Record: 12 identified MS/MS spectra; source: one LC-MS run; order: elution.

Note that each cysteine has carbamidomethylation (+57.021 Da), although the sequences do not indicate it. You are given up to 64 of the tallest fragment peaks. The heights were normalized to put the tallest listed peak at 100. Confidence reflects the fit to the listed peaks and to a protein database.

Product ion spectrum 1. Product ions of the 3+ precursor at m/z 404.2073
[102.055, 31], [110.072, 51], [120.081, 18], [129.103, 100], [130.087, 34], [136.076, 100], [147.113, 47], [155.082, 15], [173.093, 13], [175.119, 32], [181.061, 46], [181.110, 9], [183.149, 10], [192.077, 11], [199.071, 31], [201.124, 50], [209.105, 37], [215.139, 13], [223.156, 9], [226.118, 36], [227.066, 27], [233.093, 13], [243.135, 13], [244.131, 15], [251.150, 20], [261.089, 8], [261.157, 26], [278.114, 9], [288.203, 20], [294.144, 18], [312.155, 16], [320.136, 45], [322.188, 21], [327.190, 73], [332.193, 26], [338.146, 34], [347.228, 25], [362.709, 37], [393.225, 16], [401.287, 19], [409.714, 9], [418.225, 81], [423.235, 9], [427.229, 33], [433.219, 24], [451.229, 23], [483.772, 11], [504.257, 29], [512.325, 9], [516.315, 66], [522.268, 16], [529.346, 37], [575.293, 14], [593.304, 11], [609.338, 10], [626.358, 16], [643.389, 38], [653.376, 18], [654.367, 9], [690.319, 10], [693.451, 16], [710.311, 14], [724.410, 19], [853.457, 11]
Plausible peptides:
1. EDIEAHLAANK [0.99]
Annotation: a1+ 102.055, imm H 110.072, y1-H2O+ 129.103, y1-NH3+ 130.087, y1+ 147.113, b2-H2O+ 227.066, y2-NH3+ 244.131, y2+ 261.157, internal EAH-H2O 320.136, internal AHL 322.188, y6++ 327.190, y3+ 332.193, internal EAH 338.146, y7++ 362.709, internal AHLA 393.225, y8-H2O++ 418.225, y8++ 427.229, internal IEAH 451.229, y9++ 483.772, y5+ 516.315, y6+ 653.376, y7+ 724.410, y8+ 853.457

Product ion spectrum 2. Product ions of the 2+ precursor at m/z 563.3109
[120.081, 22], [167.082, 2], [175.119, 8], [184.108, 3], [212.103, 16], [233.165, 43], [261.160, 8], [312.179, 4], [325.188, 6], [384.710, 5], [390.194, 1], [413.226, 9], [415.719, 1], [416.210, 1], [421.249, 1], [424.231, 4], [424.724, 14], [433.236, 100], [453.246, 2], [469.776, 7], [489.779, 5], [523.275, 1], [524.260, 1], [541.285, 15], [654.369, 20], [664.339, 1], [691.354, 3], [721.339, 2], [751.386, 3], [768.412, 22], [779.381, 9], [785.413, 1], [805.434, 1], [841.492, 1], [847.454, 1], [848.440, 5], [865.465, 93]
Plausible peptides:
1. FLPNLQTHR [0.99]
Annotation: imm F 120.081, y1+ 175.119, internal PN-CO 184.108, internal PN 212.103, a2+ 233.165, b2+ 261.160, y2+ 312.179, internal LPN 325.188, y6++ 384.710, y3+ 413.226, y7-H2O++ 424.231, y7-NH3++ 424.724, y7++ 433.236, internal PNLQ 453.246, y8++ 489.779, y4-H2O+ 523.275, y4-NH3+ 524.260, y4+ 541.285, y5+ 654.369, internal PNLQTH 691.354, y6-NH3+ 751.386, y6+ 768.412, y7-H2O+ 847.454, y7-NH3+ 848.440, y7+ 865.465

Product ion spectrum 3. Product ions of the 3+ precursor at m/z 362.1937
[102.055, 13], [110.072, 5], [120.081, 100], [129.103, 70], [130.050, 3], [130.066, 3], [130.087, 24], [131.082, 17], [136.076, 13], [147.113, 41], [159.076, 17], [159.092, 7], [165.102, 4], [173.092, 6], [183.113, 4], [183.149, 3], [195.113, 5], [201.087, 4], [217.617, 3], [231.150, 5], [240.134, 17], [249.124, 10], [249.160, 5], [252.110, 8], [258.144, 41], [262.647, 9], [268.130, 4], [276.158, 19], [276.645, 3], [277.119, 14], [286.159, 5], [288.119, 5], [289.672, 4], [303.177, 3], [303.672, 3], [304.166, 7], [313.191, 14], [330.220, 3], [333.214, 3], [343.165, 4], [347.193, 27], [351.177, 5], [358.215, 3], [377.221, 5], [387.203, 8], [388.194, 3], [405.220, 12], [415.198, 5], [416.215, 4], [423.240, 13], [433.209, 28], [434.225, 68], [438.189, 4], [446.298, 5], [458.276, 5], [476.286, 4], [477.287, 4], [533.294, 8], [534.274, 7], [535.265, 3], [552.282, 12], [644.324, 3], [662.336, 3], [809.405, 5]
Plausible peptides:
1. FKFEVSAEK [0.99]
Annotation: imm E 102.055, imm F 120.081, y1-H2O+ 129.103, y2-NH3++ 130.066, y1-NH3+ 130.087, internal SA-CO 131.082, y1+ 147.113, internal SA 159.076, internal AE-CO 173.092, internal AE 201.087, y4++ 217.617, internal FE-CO 249.124, y2-H2O+ 258.144, b4-NH3++ 268.130, y2+ 276.158, b4++ 276.645, internal FE 277.119, internal SAE 288.119, y3+ 347.193, y4-H2O+ 416.215, b3+ 423.240, y4+ 434.225, y5+ 533.294, b4-H2O+ 534.274, b4+ 552.282, y6-H2O+ 644.324, y6+ 662.336

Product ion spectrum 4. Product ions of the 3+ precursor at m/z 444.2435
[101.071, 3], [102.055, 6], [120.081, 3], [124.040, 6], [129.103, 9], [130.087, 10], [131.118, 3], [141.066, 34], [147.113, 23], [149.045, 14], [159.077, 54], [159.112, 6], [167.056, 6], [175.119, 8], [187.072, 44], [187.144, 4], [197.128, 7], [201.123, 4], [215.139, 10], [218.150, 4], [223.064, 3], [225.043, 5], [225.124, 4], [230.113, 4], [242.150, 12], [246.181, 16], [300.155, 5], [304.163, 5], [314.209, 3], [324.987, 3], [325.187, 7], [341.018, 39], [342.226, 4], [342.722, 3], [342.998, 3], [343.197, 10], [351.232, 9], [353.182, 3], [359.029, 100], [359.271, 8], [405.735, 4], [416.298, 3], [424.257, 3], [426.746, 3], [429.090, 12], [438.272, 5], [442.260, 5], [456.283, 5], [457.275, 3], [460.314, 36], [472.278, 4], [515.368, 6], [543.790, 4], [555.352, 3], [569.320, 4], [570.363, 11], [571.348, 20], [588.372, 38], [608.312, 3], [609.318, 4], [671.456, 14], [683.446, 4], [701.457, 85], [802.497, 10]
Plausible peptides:
1. IDDGQMGVVLKR [0.90]
Annotation: imm Q 101.071, y1+ 175.119, a2+ 201.123, y3+ 416.298, y4+ 515.368, y11++ 609.318, y6+ 671.456, y7+ 802.497

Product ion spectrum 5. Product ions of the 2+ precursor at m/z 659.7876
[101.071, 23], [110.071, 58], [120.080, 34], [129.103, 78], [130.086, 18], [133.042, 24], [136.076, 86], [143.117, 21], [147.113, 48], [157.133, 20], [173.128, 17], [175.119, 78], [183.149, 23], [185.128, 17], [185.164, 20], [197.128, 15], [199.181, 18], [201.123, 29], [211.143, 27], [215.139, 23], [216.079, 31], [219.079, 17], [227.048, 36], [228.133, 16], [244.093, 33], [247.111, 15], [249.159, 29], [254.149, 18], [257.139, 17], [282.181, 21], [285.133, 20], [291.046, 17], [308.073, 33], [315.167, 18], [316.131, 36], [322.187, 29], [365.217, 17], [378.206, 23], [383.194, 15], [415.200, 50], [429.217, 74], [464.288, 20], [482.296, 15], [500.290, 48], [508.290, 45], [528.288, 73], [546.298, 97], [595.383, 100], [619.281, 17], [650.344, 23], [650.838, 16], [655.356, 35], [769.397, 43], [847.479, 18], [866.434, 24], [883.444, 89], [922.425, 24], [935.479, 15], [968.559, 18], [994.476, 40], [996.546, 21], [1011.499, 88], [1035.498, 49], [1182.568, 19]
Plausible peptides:
1. CM[Oxidation]QNNFSVFR [0.99]
Annotation: imm Q 101.071, imm F 120.080, a1+ 133.042, y1+ 175.119, b2+ 308.073, y2+ 322.187, y4+ 508.290, y5+ 655.356, y6+ 769.397, y7+ 883.444, y8-NH3+ 994.476, y8+ 1011.499

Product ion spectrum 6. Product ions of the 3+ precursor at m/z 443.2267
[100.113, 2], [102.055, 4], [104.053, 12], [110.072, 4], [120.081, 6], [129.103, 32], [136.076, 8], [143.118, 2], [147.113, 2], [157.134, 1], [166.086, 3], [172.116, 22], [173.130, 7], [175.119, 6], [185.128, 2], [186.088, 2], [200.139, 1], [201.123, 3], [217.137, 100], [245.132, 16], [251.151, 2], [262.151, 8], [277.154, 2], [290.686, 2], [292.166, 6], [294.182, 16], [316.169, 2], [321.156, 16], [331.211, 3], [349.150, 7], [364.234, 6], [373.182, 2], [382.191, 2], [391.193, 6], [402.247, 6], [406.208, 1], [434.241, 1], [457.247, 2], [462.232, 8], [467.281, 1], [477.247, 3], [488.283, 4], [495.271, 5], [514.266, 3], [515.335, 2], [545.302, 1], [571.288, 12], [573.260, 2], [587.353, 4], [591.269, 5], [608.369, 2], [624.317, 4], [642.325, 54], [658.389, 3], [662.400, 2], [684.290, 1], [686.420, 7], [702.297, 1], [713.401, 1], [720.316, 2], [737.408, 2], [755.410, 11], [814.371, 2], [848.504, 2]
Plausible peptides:
1. ILHMIEEAESR [0.99]
Annotation: imm E 102.055, imm M 104.053, imm H 110.072, y1+ 175.119, y2+ 262.151, b3+ 364.234, y3-H2O+ 373.182, y3+ 391.193, y4+ 462.232, a4+ 467.281, b4+ 495.271, y5-H2O+ 573.260, y5+ 591.269, y6-H2O+ 702.297, y6+ 720.316, b6+ 737.408

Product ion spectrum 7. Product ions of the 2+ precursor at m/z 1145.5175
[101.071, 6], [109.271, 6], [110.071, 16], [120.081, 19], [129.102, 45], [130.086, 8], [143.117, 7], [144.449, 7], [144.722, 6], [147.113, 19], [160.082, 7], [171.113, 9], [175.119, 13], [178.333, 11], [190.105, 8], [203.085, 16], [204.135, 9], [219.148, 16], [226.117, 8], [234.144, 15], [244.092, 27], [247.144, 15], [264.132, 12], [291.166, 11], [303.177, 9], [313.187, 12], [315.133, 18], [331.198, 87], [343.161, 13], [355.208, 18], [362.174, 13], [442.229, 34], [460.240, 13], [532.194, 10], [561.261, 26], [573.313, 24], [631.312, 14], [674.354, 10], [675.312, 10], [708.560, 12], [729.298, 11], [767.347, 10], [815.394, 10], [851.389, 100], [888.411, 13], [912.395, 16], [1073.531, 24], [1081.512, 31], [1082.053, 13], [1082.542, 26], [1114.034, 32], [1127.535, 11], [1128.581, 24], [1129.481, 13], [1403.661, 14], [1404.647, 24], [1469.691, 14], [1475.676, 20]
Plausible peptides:
1. FVDQAISANTNYDPSNFDSGK [0.90]
Annotation: imm Q 101.071, imm F 120.081, y1-H2O+ 129.102, y1-NH3+ 130.086, y1+ 147.113, y2+ 204.135, a2+ 219.148, b2+ 247.144, y3+ 291.166, internal QAI 313.187, internal DQA 315.133, internal VDQ 343.161, b3+ 362.174, b5+ 561.261, b6+ 674.354, b8-NH3+ 815.394, y8+ 851.389, y10+ 1129.481

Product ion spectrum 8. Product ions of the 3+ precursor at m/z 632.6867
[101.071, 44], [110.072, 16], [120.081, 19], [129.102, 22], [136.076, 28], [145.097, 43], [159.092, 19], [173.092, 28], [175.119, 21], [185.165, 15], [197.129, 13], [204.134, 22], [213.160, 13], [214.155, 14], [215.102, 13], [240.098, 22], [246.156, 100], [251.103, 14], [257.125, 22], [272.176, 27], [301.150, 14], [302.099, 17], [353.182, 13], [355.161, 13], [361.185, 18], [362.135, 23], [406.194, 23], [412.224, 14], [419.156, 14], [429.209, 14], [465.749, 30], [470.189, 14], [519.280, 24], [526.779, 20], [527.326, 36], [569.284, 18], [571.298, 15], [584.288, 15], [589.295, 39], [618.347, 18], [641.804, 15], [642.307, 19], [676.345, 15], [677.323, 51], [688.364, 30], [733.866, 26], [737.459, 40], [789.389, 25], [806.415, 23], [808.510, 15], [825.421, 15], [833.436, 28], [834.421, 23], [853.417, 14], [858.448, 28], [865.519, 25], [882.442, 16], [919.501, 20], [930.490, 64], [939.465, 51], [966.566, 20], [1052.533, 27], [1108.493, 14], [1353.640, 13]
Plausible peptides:
1. KGLDLPIAGTPSQVISDGK [0.99]
Annotation: imm Q 101.071, y1-H2O+ 129.102, y2+ 204.134, y3-H2O+ 301.150, y4+ 406.194, y9++ 465.749, y5+ 519.280, b5+ 527.326, y12-H2O++ 571.298, y6+ 618.347, b7+ 737.459, y8+ 833.436, b9+ 865.519, y9+ 930.490, b10+ 966.566

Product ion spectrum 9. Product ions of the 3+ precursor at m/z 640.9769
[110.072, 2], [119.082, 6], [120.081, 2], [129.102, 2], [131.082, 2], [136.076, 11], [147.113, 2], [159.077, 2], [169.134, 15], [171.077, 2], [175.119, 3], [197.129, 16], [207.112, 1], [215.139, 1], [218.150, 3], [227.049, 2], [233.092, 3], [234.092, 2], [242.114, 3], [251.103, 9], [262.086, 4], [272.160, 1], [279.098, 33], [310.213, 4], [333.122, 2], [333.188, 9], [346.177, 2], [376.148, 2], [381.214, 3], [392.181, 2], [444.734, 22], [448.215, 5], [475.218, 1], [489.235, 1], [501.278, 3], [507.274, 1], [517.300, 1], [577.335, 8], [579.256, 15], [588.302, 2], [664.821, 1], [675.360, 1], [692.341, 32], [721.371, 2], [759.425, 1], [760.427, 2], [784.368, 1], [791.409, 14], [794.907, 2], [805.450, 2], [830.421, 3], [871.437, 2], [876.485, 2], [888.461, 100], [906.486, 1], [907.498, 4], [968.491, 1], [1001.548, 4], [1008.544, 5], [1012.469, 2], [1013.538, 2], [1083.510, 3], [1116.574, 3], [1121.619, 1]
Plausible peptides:
1. TCAFIDAEHALDPVYAK [0.90]
Annotation: imm H 110.072, imm F 120.081, y1-H2O+ 129.102, imm Y 136.076, y1+ 147.113, y2+ 218.150, a2+ 234.092, b2+ 262.086, b3+ 333.122, y3+ 381.214, y9++ 507.274, y5+ 577.335, y12++ 664.821, y13++ 721.371, y14++ 794.907, y7+ 805.450, y15++ 830.421, y8+ 876.485, y9+ 1013.538
Looks chimeric with: YDIPVIMDSAR/2 at m/z 640.32, with y1+ 175.119, b2+ 279.098, y3+ 333.188, b3+ 392.181, y4+ 448.215, b4+ 489.235, y5+ 579.256, b5+ 588.302, y6+ 692.341, y7+ 791.409, y8+ 888.461, y9+ 1001.548, y10+ 1116.574

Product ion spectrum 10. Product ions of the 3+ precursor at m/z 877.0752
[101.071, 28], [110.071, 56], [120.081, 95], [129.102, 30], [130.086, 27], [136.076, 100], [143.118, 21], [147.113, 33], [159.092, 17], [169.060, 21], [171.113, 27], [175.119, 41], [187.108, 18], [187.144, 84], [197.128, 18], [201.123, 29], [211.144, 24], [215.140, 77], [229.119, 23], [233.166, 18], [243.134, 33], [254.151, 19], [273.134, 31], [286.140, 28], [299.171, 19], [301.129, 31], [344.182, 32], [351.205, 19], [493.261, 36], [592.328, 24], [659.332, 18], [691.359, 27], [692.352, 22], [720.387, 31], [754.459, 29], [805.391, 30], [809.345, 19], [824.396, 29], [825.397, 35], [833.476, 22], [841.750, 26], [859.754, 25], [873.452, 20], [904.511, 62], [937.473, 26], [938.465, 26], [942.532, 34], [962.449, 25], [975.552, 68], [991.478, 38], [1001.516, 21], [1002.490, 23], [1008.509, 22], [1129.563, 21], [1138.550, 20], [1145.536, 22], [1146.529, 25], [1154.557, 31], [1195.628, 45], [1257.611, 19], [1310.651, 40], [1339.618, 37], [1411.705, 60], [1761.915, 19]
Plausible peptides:
1. GQEGEQGQYSLIGQYWNGPWGFK [0.90]
Annotation: imm Q 101.071, imm F 120.081, y1-H2O+ 129.102, y1-NH3+ 130.086, imm Y 136.076, y1+ 147.113, imm W 159.092, b2-NH3+ 169.060, internal IGQ 299.171, y3+ 351.205, y6+ 691.359, y7+ 805.391, y8+ 991.478, y9+ 1154.557, y11+ 1339.618
Looks chimeric with: TLETDGYAAIQVTTGSK/2 at m/z 877.94, with b2+ 215.140, b3+ 344.182, y5+ 493.261, y6+ 592.328, y7+ 720.387, y8+ 833.476, y9+ 904.511, y10+ 975.552, y12+ 1195.628, y13+ 1310.651, y14+ 1411.705

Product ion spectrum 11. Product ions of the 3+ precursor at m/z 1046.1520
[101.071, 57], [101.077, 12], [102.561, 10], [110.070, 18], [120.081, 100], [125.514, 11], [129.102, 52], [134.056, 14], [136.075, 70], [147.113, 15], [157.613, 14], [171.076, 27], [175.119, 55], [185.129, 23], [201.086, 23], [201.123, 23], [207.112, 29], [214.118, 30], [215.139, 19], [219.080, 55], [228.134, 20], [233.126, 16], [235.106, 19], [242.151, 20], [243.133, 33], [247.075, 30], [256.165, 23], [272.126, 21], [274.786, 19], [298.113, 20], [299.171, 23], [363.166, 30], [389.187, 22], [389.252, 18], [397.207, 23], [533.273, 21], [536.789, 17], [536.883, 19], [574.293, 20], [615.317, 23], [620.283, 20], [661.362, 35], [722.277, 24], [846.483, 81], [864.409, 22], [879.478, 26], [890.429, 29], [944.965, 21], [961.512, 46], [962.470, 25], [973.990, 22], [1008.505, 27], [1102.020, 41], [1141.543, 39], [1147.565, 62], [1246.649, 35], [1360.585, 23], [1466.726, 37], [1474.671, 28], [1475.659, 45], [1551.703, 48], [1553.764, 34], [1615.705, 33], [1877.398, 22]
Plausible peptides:
1. DMFDNVNVFMQIESGYVGEDGKGSTLGAR [0.90]
Annotation: imm Q 101.071, imm F 120.081, imm Y 136.075, y1+ 175.119, a2+ 219.080, internal LGA 242.151, b2+ 247.075, y12++ 574.293, y13-NH3++ 615.317, y7+ 661.362, b6+ 722.277, y9+ 846.483, y10+ 961.512, y19++ 962.470, y12+ 1147.565, y13+ 1246.649, y15+ 1466.726, y16+ 1553.764

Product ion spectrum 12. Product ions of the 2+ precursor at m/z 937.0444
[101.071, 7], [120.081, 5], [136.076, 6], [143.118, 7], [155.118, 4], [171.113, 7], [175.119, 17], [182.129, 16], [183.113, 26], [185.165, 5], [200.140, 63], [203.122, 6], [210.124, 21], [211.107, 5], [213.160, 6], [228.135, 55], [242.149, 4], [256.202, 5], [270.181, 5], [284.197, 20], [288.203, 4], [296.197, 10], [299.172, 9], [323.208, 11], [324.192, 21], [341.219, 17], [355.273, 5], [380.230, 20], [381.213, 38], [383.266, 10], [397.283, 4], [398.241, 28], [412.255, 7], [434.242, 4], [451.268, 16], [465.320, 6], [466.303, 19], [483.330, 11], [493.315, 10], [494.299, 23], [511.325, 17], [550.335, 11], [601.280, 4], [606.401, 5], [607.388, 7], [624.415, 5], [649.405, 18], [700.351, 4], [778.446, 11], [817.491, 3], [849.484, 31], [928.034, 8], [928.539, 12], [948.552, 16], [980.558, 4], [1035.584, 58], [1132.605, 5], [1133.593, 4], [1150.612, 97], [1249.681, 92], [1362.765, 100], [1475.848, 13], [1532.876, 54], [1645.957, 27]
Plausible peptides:
1. QVIGILVDSVAEVVYLR [0.99]
Annotation: a1+ 101.071, imm Y 136.076, internal IG-CO 143.118, internal IG 171.113, y1+ 175.119, internal VI-CO 185.165, a2+ 200.140, b2-H2O+ 210.124, b2-NH3+ 211.107, internal VI 213.160, b2+ 228.135, internal VIG 270.181, internal IGI 284.197, y2+ 288.203, b3-H2O+ 323.208, b3-NH3+ 324.192, b3+ 341.219, b4-H2O+ 380.230, b4-NH3+ 381.213, internal VIGI 383.266, internal IGIL 397.283, b4+ 398.241, y3-NH3+ 434.242, y3+ 451.268, a5+ 483.330, b5-H2O+ 493.315, b5-NH3+ 494.299, b5+ 511.325, y4+ 550.335, b6-H2O+ 606.401, b6-NH3+ 607.388, b6+ 624.415, y5+ 649.405, y6+ 778.446, y7+ 849.484, precursor-H2O++ 928.034, precursor-NH3++ 928.539, y8+ 948.552, y9+ 1035.584, y10-H2O+ 1132.605, y10-NH3+ 1133.593, y10+ 1150.612, y11+ 1249.681, y12+ 1362.765, y13+ 1475.848, y14+ 1532.876, y15+ 1645.957

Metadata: This one is from Vibrio cholerae O1 biovar El Tor str. N16961. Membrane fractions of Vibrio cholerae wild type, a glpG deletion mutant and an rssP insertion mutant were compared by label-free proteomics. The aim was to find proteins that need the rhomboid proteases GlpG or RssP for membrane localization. Proteins were subjected to digestion with trypsin. Measured on Orbitrap Fusion Lumos.